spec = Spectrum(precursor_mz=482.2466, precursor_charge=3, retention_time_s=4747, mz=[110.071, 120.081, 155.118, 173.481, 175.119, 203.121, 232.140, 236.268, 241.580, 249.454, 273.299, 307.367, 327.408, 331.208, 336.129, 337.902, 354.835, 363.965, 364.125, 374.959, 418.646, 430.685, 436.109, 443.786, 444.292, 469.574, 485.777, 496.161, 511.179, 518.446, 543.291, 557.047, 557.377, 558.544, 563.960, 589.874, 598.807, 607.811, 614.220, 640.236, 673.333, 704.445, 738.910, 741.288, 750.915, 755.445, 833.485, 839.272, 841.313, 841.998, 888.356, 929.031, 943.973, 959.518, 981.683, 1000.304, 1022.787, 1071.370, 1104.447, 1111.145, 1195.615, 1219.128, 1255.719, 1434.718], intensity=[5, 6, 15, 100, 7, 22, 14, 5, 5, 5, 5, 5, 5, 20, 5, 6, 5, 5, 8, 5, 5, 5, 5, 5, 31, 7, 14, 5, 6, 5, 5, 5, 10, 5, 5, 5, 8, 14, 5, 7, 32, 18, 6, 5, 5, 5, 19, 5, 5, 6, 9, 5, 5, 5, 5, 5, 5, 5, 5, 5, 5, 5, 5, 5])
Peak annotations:
175.119 y1
232.140 y2
331.208 y3
444.292 y4
557.377 y5
704.445 y6
833.485 y7
485.777 y8++
543.291 y9++
607.811 y10++
673.333 y11++
741.288 b6
888.356 b7
598.807 y10-H2O++
203.121 a2
511.179 int EDHE
110.071 imm(H)
120.081 imm(F)
Potential peptides:
1. VMEDHEFILVGR (prob. 0.99)
PTMs: none; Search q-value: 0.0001; Observed mass: 1443.718 Da

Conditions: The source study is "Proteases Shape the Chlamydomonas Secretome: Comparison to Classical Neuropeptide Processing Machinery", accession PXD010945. Sampled organism(s): Chlamydomonas reinhardtii. Experimental condition: material: soluble secretome of mating gametes; extract: SDS-PAGE gel slice, tryptic digest. Proteins were proteolysed with trypsin. Acquisition details: instrument Orbitrap Fusion, fragmentation HCD.